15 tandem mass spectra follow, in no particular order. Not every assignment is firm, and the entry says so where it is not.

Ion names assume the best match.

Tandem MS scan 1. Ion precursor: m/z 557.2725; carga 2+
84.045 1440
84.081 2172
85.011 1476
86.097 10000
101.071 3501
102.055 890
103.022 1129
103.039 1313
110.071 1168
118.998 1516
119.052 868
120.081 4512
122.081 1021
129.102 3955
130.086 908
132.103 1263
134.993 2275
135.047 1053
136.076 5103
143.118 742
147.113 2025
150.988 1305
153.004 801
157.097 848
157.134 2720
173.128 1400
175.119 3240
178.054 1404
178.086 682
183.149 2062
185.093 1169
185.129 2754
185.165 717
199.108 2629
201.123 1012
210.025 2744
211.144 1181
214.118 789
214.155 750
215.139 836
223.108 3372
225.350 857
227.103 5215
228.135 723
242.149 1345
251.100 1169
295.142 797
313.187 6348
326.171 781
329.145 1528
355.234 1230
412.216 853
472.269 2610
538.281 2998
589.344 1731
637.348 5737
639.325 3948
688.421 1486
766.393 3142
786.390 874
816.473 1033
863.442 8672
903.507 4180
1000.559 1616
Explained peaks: 175.119 y1 +R | 538.281 y4 +FIC | 637.348 y5 +V | 766.393 y6 +E | 863.442 y7 +P | 251.100 b2 +YS | 223.108 a2 | 326.171 int. PEV | 84.045 immonium E-H2O | 86.097 immonium L/I | 102.055 immonium E | 120.081 immonium F | 136.076 immonium Y
Candidate peptides:
1. YSPEVFICR, probability 0.99
Theoretical neutral mass: 1112.5325 Da | Protein match: eIF-2-alpha kinase activator GCN1 (GCN1, P33892)

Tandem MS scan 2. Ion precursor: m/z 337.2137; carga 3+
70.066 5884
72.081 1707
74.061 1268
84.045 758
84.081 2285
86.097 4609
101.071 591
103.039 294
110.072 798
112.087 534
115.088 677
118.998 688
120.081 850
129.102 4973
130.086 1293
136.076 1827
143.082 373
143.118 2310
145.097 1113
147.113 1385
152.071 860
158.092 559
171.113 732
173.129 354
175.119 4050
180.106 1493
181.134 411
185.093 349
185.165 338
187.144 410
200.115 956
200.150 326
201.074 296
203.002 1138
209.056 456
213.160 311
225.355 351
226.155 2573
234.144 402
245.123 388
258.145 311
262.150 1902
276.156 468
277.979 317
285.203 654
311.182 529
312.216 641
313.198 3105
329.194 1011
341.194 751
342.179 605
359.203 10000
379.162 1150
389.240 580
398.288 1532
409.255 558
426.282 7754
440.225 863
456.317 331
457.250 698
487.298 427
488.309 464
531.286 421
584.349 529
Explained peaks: 175.119 y1 +R | 262.150 y2 +S | 359.203 y3 +P | 180.106 y3^2 | 487.298 y4 +K | 584.349 y5 +P | 200.115 b1 +(carb)-R | 313.198 b2 +I | 426.282 b3 +L | 158.092 y1-NH3 | 245.123 y2-NH3 | 341.194 y3-H2O | 342.179 y3-NH3 | 409.255 b3-NH3 | 285.203 a2 | 398.288 a3 | 185.093 int. PS | 226.155 int. PK | 70.066 immonium P | 84.081 immonium K-NH3 | 86.097 immonium L/I | 112.087 immonium R-NH3
Candidate peptides:
1. (carb)-RILPKPSR, probability 0.90
Theoretical neutral mass: 1008.6192 Da

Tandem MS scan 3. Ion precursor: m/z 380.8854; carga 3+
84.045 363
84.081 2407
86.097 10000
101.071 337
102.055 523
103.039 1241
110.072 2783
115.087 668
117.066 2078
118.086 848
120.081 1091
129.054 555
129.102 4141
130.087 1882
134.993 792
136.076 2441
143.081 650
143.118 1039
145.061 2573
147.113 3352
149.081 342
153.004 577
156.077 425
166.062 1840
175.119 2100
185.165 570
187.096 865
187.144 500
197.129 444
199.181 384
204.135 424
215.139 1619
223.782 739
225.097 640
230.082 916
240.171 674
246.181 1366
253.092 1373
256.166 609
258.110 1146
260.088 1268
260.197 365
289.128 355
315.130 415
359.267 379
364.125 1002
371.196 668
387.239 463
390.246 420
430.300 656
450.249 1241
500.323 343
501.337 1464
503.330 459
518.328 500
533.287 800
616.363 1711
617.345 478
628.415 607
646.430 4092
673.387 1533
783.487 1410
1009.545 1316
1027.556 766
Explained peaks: 147.113 y1 +K | 260.197 y2 +L | 204.135 y3^2 +F | 646.430 y5 +PK(me) | 783.487 y6 +H | 1027.556 y8 +ED | 129.102 y1-H2O | 130.087 y1-NH3 | 1009.545 y8-H2O | 215.139 a2 | 387.239 int. PK(me)F | 500.323 int. PK(me)FL | 84.045 immonium E-H2O | 84.081 immonium K-NH3 | 86.097 immonium L/I | 102.055 immonium E | 110.072 immonium H | 120.081 immonium F
Candidate peptides:
1. LEDHPK(me)FLK, probability 0.85
Theoretical neutral mass: 1139.6339 Da | Protein match: Elongation factor 1-alpha (TEF1, P02994)

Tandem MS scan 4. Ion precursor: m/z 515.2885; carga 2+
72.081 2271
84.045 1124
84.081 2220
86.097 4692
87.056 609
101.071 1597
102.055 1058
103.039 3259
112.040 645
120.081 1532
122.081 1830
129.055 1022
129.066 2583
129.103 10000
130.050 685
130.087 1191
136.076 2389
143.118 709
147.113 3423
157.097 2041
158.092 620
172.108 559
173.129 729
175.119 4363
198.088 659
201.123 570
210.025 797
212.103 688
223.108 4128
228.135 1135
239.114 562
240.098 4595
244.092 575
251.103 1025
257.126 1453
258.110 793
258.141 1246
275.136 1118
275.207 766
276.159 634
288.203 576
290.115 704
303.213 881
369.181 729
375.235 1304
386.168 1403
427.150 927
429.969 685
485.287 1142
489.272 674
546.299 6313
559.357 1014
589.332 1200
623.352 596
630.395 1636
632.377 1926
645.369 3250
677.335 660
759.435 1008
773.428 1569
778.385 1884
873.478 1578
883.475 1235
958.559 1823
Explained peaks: 147.113 y1 +K | 275.207 y2 +K | 559.357 y5 +ANV | 630.395 y6 +A | 759.435 y7 +E | 873.478 y8 +N | 157.097 b1 +(carb)-L | 130.087 y1-NH3 | 129.103 a1 | 257.126 int. AAN | 386.168 int. NEAA | 72.081 immonium V | 84.045 immonium E-H2O | 84.081 immonium K-NH3 | 86.097 immonium L/I | 87.056 immonium N | 102.055 immonium E
Candidate peptides:
1. (carb)-LNEAANVKK, probability 0.75

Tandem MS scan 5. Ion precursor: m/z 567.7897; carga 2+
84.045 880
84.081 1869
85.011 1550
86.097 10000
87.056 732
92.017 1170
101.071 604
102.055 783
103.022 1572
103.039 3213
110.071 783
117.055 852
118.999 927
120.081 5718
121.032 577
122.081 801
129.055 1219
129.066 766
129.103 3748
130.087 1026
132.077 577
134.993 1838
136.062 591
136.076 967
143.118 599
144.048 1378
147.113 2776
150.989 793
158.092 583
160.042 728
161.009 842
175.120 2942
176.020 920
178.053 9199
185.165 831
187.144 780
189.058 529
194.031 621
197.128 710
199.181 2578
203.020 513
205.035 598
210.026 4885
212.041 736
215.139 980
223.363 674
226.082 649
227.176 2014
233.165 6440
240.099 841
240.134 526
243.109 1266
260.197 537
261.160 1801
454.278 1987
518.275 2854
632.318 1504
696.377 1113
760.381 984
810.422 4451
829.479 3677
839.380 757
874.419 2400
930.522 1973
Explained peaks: 175.120 y1 +R | 518.275 y4 +PVM(ox) | 632.318 y5 +N | 760.381 y6 +Q | 874.419 y7 +N | 261.160 b2 +FI | 158.092 y1-NH3 | 454.278 y4-CH4SO | 696.377 y6-CH4SO | 810.422 y7-CH4SO | 233.165 a2 | 84.045 immonium Q-NH3 | 86.097 immonium L/I | 87.056 immonium N | 101.071 immonium Q | 120.081 immonium F
Candidate peptides:
1. FINQNPVM(ox)R, probability 0.50
2. FINQNP(ox)VMR, probability 0.25
The doubt is over which residue is modified.

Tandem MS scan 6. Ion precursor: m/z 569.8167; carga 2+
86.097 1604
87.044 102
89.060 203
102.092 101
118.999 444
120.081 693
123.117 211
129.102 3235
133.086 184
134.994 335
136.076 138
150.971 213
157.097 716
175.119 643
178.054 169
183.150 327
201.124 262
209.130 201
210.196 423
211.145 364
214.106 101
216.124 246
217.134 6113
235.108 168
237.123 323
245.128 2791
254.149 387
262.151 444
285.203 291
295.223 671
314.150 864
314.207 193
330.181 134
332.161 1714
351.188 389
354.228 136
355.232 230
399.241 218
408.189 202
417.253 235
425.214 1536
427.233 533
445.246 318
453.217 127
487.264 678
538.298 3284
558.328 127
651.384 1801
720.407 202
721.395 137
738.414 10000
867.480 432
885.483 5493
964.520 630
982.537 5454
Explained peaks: 175.119 y1 +R | 262.151 y2 +S | 425.214 y3 +Y | 538.298 y4 +L | 651.384 y5 +I | 738.414 y6 +S | 885.483 y7 +F | 982.537 y8 +P | 157.097 b1 +(carb)-I | 254.149 b2 +P | 964.520 b8 | 408.189 y3-NH3 | 720.407 y6-H2O | 721.395 y6-NH3 | 867.480 y7-H2O | 129.102 a1 | 201.124 int. SI | 217.134 int. PF-CO | 235.108 int. FS | 245.128 int. PF | 314.150 int. PFS-H2O | 314.207 int. SIL | 332.161 int. PFS | 445.246 int. PFSI | 558.328 int. PFSIL | 86.097 immonium L/I | 120.081 immonium F | 136.076 immonium Y
Candidate peptides:
1. (carb)-IPFSILYSR, probability 0.90
Theoretical neutral mass: 1137.6182 Da

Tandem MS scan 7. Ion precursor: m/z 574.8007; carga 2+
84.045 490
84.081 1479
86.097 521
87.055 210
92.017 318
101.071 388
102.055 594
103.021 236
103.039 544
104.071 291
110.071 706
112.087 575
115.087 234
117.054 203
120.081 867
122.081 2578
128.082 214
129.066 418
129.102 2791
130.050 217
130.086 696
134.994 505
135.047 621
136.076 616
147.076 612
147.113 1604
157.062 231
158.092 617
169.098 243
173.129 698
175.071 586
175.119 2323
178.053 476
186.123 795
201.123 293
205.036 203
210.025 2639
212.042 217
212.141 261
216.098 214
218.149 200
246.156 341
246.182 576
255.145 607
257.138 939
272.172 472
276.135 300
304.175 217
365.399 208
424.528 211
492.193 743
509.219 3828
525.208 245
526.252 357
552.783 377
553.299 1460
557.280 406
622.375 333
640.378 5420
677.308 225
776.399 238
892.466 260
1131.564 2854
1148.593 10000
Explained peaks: 175.119 y1 +R | 272.172 y2 +P | 640.378 y6 | 892.466 y8 +HD | 257.138 b2 +(carb)-GR | 509.219 b4 +HD | 677.308 b6 +PA | 158.092 y1-NH3 | 255.145 y2-NH3 | 622.375 y6-H2O | 492.193 b4-NH3 | 1148.593 precursor | 110.071 immonium H | 112.087 immonium R-NH3
Candidate peptides:
1. (carb)-GRHDPAVTPR, probability 0.85
Theoretical neutral mass: 1147.5847 Da | Protein match: Chorismate synthase ARO2 (ARO2, P28777)

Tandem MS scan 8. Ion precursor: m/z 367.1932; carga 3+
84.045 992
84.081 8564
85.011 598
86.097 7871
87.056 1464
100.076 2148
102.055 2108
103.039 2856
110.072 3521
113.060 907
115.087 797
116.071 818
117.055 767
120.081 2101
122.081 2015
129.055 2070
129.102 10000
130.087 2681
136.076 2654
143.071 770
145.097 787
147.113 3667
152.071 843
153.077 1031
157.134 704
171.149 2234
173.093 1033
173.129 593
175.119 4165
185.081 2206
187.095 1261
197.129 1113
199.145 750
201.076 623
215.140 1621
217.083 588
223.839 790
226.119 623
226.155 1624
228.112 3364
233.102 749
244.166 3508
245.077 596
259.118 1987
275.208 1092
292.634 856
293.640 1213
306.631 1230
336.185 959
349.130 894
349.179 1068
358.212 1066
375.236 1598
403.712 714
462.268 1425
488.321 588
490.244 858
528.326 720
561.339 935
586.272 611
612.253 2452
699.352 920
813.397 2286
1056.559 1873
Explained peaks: none
Candidate peptides: not identified

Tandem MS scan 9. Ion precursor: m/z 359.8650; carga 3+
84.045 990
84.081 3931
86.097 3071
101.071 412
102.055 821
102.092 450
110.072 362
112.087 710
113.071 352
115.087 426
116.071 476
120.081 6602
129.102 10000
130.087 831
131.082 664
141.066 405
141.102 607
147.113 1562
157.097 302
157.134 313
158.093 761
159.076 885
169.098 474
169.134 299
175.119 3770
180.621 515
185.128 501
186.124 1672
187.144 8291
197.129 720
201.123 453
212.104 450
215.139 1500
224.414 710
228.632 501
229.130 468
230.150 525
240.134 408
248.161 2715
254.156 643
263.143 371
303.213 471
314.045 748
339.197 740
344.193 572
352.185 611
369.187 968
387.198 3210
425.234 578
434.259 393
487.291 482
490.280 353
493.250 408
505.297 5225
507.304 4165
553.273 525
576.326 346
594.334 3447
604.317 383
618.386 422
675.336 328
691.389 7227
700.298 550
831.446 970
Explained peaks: 175.119 y1 +R | 303.213 y2 +K | 180.621 y3^2 +G | 507.304 y4 +F | 254.156 y4^2 | 594.334 y5 +S | 691.389 y6 +P | 425.234 y8^2 +GT | 229.130 b2 +(carb)-GK | 387.198 b4 +GT | 158.093 y1-NH3 | 490.280 y4-NH3 | 576.326 y5-H2O | 831.446 y8-H2O | 212.104 b2-NH3 | 369.187 b4-H2O | 553.273 b6-H2O | 84.081 immonium K-NH3 | 112.087 immonium R-NH3 | 120.081 immonium F
Candidate peptides:
1. (carb)-GKGTPSFGKR, probability 0.85
Theoretical neutral mass: 1076.5727 Da

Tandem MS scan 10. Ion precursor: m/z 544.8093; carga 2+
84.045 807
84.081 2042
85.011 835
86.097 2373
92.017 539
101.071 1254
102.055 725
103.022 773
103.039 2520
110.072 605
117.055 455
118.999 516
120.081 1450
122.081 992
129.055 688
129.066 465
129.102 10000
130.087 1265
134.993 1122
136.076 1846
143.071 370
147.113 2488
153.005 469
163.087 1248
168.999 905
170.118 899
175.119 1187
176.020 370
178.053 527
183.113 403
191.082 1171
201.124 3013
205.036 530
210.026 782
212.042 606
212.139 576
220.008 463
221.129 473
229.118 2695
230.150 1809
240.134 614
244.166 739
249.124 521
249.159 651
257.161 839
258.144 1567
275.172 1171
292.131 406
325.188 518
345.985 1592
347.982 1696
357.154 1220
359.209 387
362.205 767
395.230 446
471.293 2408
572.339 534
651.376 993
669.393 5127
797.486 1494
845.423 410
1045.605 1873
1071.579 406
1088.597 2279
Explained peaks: 147.113 y1 +K | 275.172 y2 +Q | 471.293 y4 +PV | 572.339 y5 +T | 669.393 y6 +P | 797.486 y7 +K | 191.082 b1 +(carb)-F | 292.131 b2 +T | 129.102 y1-H2O | 130.087 y1-NH3 | 257.161 y2-H2O | 258.144 y2-NH3 | 651.376 y6-H2O | 163.087 a1 | 325.188 int. PVQ | 395.230 int. PTPV | 84.045 immonium Q-NH3 | 84.081 immonium K-NH3 | 101.071 immonium Q | 120.081 immonium F
Candidate peptides:
1. (carb)-FTKPTPVQK, probability 0.90
Theoretical neutral mass: 1087.6026 Da

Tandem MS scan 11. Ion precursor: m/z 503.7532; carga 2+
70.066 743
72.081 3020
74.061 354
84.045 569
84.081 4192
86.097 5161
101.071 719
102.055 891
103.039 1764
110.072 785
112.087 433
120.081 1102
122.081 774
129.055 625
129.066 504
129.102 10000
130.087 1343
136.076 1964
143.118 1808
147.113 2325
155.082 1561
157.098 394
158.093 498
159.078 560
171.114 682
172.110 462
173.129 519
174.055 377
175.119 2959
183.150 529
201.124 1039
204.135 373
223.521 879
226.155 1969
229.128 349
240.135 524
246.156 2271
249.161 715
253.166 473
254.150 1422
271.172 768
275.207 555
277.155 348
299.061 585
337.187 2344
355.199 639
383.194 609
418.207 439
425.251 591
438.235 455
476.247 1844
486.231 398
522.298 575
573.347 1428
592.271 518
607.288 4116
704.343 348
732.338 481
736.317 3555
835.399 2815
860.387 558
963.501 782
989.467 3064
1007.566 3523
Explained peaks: 175.119 y1 +R | 246.156 y2 +A | 476.247 y4 +TE | 607.288 y5 +M | 835.399 y7 +VE | 418.207 y7^2 | 172.110 b1 +(carb)-K | 158.093 y1-NH3 | 229.128 y2-NH3 | 253.166 b2-H2O | 254.150 b2-NH3 | 383.194 b3-NH3 | 72.081 immonium V | 74.061 immonium T | 84.045 immonium E-H2O | 84.081 immonium K-NH3 | 102.055 immonium E | 112.087 immonium R-NH3
Candidate peptides:
1. (carb)-KVEMTEAR, probability 0.90
Theoretical neutral mass: 1005.4913 Da | Protein match: Nucleolar protein 58 (NOP58, Q12499)

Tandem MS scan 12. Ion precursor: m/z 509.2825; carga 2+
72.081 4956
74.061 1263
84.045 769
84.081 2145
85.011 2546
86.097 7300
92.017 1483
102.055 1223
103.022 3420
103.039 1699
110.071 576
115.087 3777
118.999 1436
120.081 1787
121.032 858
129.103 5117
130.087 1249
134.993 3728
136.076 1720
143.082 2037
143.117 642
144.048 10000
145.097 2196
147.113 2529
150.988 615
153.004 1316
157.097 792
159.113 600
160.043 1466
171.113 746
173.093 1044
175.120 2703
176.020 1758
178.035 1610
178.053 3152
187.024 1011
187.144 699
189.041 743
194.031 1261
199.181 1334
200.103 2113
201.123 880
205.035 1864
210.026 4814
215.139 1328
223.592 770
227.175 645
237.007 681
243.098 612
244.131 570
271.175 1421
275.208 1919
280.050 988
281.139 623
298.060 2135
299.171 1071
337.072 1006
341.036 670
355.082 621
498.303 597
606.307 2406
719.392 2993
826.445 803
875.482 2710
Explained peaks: 147.113 y1 +K | 275.208 y2 +K | 606.307 y5 +SED | 719.392 y6 +L | 875.482 y8 +GV | 143.082 b1 +(carb)-V | 200.103 b2 +G | 299.171 b3 +V | 129.103 y1-H2O | 130.087 y1-NH3 | 115.087 a1 | 271.175 a3 | 72.081 immonium V | 84.045 immonium E-H2O | 84.081 immonium K-NH3 | 86.097 immonium L/I | 102.055 immonium E
Candidate peptides:
1. (carb)-VGVLSEDKK, probability 0.85
Theoretical neutral mass: 1016.5502 Da

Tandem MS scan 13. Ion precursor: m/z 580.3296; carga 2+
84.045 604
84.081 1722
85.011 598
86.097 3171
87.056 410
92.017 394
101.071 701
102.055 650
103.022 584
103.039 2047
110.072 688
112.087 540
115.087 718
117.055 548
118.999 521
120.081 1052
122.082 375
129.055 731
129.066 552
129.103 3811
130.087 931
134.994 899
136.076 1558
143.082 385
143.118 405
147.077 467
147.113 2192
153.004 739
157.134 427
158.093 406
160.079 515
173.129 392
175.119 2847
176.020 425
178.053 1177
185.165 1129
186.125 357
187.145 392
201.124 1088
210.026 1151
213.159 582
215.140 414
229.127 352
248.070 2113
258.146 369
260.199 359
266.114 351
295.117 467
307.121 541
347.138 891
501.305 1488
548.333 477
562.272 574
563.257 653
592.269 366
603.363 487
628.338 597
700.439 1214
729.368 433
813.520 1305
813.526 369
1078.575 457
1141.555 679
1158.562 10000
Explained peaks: 147.113 y1 +K | 501.305 y5 | 700.439 y7 +AK | 813.520 y8 +L | 248.070 b2 +(carb)-GM(ox) | 347.138 b3 +V | 129.103 y1-H2O | 130.087 y1-NH3 | 548.333 precursor-CH4SO^2 | 258.146 int. GTV | 84.081 immonium K-NH3 | 86.097 immonium L/I
Candidate peptides:
1. (carb)-GM(ox)VLAKPGTVK, probability 0.85
Theoretical neutral mass: 1158.6431 Da | Protein match: Elongation factor Tu, mitochondrial (TUF1, P02992)

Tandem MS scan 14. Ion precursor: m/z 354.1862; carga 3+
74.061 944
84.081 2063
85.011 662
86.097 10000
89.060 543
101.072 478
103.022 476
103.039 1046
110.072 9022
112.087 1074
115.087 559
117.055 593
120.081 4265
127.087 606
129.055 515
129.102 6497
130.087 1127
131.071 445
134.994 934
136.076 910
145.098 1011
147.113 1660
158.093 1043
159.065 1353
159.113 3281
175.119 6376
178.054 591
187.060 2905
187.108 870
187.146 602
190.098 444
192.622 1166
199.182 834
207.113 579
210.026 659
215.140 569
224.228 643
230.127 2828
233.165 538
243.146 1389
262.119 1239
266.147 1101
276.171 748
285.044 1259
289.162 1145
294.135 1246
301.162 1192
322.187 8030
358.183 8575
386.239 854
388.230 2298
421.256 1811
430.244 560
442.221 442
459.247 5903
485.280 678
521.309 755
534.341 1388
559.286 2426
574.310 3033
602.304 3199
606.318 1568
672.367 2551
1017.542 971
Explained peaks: 175.119 y1 +R | 322.187 y2 +F | 459.247 y3 +H | 230.127 y3^2 | 606.318 y4 +F | 301.162 b2 +(carb)-TR | 358.183 b3 +G | 602.304 b5 +PF | 158.093 y1-NH3 | 442.221 y3-NH3 | 574.310 a5 | 74.061 immonium T | 110.072 immonium H | 112.087 immonium R-NH3 | 120.081 immonium F
Candidate peptides:
1. (carb)-TRGPFHFR, probability 0.85
Theoretical neutral mass: 1059.5362 Da

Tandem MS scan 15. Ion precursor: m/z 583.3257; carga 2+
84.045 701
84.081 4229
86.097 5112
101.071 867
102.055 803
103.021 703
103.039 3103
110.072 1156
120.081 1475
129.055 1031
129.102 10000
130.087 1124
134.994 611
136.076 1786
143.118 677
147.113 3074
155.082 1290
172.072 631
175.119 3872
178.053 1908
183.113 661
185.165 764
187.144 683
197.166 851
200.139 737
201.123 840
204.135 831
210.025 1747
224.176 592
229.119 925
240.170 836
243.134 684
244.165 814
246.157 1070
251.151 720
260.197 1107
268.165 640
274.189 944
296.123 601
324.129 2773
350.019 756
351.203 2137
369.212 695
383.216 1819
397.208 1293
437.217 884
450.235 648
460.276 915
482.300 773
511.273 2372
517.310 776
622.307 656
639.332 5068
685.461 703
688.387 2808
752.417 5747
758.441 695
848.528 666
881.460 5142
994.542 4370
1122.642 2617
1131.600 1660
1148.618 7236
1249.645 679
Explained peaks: 175.119 y1 +R | 246.157 y2 +A | 383.216 y3 +H | 511.273 y4 +Q | 639.332 y5 +Q | 752.417 y6 +I | 881.460 y7 +E | 994.542 y8 +L | 622.307 y5-NH3 | 268.165 b2-NH3 | 397.208 b3-NH3 | 84.045 immonium E-H2O | 84.081 immonium K-NH3 | 86.097 immonium L/I | 101.071 immonium Q | 102.055 immonium E | 110.072 immonium H
Candidate peptides:
1. (carb)-KLEIQQHAR, probability 0.90
Theoretical neutral mass: 1164.6364 Da | Protein match: Large ribosomal subunit protein eL43A (RPL43A, P0CX25)

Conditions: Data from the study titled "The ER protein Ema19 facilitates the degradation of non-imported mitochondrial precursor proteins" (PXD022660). Organisms in this study: Chlamydomonas reinhardtii and Saccharomyces cerevisiae. Digestion of the proteins employed trypsin. The measurements were made on Q Exactive HF. The software merged each recognised isotope cluster into one peak at charge 1.